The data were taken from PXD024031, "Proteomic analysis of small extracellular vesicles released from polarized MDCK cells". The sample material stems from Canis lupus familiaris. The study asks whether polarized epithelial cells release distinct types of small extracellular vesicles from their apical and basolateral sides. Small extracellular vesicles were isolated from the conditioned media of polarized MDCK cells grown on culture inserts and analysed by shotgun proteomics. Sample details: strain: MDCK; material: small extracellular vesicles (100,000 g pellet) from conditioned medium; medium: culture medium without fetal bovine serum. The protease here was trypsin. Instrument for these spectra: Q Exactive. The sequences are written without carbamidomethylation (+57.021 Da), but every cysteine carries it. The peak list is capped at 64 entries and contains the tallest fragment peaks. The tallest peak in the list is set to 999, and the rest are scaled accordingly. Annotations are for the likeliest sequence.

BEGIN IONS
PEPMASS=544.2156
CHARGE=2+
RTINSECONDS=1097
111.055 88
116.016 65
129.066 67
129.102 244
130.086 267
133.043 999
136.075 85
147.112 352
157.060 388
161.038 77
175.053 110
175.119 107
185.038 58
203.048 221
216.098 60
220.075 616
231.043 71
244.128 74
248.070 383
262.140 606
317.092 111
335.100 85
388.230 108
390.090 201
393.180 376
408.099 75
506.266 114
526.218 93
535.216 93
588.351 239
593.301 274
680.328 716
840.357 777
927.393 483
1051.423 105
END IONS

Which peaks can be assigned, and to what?
y1 147.112
y2 262.140
y3 393.180
y4 506.266
y5 593.301
y6 680.328
y7 840.357
y8 927.393
b2 248.070
b3 408.099
y1-H2O 129.102
y1-NH3 130.086
y2-H2O 244.128
b3-H2O 390.090
a1 133.043
a2 220.075
precursor-H2O(2+) 535.216
internal SCS-H2O 317.092
internal SCS 335.100

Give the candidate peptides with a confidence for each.
CSCSSLMDK (99%)

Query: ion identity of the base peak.
Peak at m/z 133.043, assigned a1: the first residue (C), charge 1+, minus CO.

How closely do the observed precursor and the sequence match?
Against the calculated m/z of 544.2145, the error is +2.1 ppm.

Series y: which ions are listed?
y1, y2, y3, y4, y5, y6, y7 and y8.